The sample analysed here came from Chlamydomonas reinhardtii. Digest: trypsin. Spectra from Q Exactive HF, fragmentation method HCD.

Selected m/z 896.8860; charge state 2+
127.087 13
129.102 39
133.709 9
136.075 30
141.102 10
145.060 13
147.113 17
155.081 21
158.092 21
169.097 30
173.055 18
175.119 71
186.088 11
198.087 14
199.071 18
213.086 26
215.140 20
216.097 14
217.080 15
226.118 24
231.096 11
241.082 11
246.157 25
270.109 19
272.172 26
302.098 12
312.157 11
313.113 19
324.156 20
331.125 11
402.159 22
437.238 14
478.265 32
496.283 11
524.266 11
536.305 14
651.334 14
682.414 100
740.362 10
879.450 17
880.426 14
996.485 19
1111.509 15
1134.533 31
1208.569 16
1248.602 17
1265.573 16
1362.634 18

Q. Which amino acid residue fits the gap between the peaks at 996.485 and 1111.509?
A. The gap amounts to 115.024; the matching residue is aspartate (D) at residue mass 115.027.

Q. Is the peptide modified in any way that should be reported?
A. None to report.

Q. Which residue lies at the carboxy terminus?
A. R, arginine.

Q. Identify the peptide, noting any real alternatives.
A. DGEEPGPDTELEYWR
Match confidence: secure

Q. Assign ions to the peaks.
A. immonium Y (136.08), a2 (145.06), y1-NH3 (158.09), b2 (173.06), y1 (175.12), int. GPD (270.11), b3 (302.10), y3 (524.27), y7 (996.49), y8 (1111.51), y9 (1208.57), y10 (1265.57), y11 (1362.63)

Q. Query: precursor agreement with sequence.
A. Since the calculated m/z is 896.8867, the error works out to -0.7 ppm.

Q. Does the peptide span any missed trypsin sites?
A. None were missed.